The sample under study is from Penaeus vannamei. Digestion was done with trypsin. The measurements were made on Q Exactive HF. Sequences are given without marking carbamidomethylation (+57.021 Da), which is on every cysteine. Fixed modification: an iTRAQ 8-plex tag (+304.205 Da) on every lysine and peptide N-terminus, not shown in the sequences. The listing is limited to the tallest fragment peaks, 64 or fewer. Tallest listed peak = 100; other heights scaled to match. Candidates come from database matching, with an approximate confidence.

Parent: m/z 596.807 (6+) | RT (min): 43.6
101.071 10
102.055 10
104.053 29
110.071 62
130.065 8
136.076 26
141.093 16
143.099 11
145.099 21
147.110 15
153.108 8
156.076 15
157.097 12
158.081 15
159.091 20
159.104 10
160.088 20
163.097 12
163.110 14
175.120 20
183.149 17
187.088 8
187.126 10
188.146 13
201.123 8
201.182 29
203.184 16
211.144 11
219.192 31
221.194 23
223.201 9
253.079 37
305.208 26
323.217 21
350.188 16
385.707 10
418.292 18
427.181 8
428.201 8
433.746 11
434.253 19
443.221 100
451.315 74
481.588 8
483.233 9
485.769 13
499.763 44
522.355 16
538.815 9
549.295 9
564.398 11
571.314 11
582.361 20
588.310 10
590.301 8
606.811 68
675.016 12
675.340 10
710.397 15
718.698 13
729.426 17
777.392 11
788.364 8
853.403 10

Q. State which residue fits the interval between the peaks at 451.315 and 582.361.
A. Observed 131.046, residue mass 131.040, matched to methionine (M).

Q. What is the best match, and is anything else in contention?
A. EHQADLVDPLMMQDGHIHQPLHFMK
P(correct): 99%
Also possible: none

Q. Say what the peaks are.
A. 451.32 is y1; 582.36 is y2; 729.43 is y3; 433.75 is y4++; 538.82 is y6++; 675.02 is y14+++; 718.70 is y15+++; 434.25 is b1; 571.31 is b2; 350.19 is b3++; 385.71 is b4++; 443.22 is b5++; 499.76 is b6++; 549.30 is b7++; 606.81 is b8++; 777.39 is b11++; 183.15 is int. PL-CO; 211.14 is int. PL; 101.07 is imm(Q); 102.06 is imm(E); 104.05 is imm(M); 110.07 is imm(H)

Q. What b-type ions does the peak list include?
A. b1, b2, b3, b4, b5, b6, b7, b8 and b11.

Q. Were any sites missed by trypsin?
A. There are none.

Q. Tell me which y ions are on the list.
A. y1, y2, y3, y4, y6, y14 and y15.

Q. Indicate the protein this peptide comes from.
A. NADPH-dependent FMN reductase-like domain-containing protein (C7M84_011431, A0A423T1D2), residues 33 to 57.